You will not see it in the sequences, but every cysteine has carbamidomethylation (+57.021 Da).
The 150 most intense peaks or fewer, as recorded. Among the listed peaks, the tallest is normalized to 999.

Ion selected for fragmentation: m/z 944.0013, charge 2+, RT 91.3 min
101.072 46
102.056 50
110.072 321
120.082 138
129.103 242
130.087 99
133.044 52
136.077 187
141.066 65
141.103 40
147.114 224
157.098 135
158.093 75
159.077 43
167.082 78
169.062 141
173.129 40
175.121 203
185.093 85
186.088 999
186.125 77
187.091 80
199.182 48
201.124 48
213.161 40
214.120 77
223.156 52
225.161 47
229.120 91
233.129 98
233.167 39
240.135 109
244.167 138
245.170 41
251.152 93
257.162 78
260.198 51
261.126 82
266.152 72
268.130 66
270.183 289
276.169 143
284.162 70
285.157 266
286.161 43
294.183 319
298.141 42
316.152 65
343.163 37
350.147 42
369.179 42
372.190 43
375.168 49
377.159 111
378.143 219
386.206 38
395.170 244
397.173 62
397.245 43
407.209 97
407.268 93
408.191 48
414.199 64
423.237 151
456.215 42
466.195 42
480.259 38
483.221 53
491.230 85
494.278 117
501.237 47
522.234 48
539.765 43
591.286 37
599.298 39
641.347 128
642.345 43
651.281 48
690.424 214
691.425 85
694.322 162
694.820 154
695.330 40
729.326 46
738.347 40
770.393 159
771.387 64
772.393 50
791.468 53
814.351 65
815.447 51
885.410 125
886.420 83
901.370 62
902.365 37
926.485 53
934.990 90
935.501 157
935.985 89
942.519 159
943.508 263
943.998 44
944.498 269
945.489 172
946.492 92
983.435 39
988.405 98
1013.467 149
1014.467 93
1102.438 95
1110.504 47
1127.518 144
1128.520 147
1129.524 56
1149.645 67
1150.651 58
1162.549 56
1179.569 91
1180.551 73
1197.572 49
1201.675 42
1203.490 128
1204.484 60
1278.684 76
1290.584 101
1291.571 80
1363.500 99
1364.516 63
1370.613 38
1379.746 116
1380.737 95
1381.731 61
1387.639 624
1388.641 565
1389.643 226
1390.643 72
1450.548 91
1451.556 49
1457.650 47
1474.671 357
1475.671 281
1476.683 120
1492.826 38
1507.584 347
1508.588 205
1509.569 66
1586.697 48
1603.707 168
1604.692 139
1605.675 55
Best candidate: QEHLTEGSTLTPSVIFK
Estimated probability: 99%
Runners-up: none in contention
PTMs: none
Molecular formula: C84H135N21O28
Precursor error: +5.0 ppm
Matched intensity: 23%
Fragment annotation: 147.114 y1 | 294.183 y2 | 407.268 y3 | 690.424 y6 | 791.468 y7 | 1149.645 y11 | 1278.684 y12 | 1379.746 y13 | 1492.826 y14 | 815.447 y15^2+ | 395.170 b3 | 738.347 b6 | 983.435 b9 | 1197.572 b11 | 599.298 b11^2+ | 129.103 y1-H2O | 130.087 y1-NH3 | 377.159 b3-H2O | 378.143 b3-NH3 | 491.230 b4-NH3 | 591.286 b5-H2O | 483.221 b9-H2O^2+ | 539.765 b10-H2O^2+ | 1179.569 b11-H2O | 1180.551 b11-NH3 | 101.072 a1 | 934.990 prec-H2O^2+ | 935.501 prec-NH3^2+ | 943.998 prec^2+ | 266.152 int(PSV-H2O) | 284.162 int(PSV) | 397.245 int(PSVI) | 102.056 immonium E | 110.072 immonium H | 120.082 immonium F | 691.425 y6 isotope | 1150.651 y11 isotope
Apparently also in the isolation window: ANVESPYNQDEFAFTR (2+), giving 175.121 y1 | 186.088 b2 | 276.169 y2 | 285.157 b3 | 414.199 b4 | 423.237 y3 | 641.347 y5 | 885.410 y7 | 1013.467 y8 | 1127.518 y9 | 1290.584 y10 | 1387.639 y11 | 1474.671 y12 | 1603.707 y13

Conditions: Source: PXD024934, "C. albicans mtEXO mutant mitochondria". The sample derives from Candida albicans. Experimental condition: material: isolated mitochondria; extract: FASP trypsin digest. Proteins were cut into peptides with trypsin. Mass spectrometer LTQ Orbitrap Elite, fragmentation HCD.